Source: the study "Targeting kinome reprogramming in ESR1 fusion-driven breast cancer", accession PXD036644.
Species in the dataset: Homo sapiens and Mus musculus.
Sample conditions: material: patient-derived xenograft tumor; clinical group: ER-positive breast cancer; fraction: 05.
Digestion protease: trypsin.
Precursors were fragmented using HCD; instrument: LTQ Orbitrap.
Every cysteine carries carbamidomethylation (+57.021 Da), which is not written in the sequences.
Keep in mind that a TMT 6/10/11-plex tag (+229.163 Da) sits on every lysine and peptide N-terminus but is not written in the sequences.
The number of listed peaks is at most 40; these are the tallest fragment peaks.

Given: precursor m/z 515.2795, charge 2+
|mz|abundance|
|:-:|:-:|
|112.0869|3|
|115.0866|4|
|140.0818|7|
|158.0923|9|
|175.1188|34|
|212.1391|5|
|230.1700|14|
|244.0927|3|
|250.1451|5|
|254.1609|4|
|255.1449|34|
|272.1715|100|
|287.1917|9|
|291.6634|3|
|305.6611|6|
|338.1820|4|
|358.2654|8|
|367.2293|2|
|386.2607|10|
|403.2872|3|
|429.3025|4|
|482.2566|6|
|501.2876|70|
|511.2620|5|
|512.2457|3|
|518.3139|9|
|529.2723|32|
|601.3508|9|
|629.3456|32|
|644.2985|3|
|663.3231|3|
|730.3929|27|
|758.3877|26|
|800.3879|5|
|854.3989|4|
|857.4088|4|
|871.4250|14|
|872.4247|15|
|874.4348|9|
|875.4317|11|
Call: GVDQEPR
Confidence in the match: confident, 99%
PTMs: only the fixed ones; Chemical formula: C40[13C]4H73N12[15N]O15; From protein: Desmocollin-2 (DSC2, Q02487); Location: 177-183; Species: Homo sapiens; Observed mass: 1028.544 Da
Peak assignments: Imm-R-17 at 112.0869, y1-17 at 158.0923, y1 at 175.1188, cleaved tag at 230.1700, int. DQ at 244.0927, y2-18 at 254.1609, y2-17 at 255.1449, y2 at 272.1715, b1 at 287.1917, a2 at 358.2654, b2 at 386.2607, b3 at 501.2876, y4-18 at 511.2620, y4-17 at 512.2457, y4 at 529.2723, a4 at 601.3508, b4 at 629.3456, y5 at 644.2985, a5 at 730.3929, b5 at 758.3877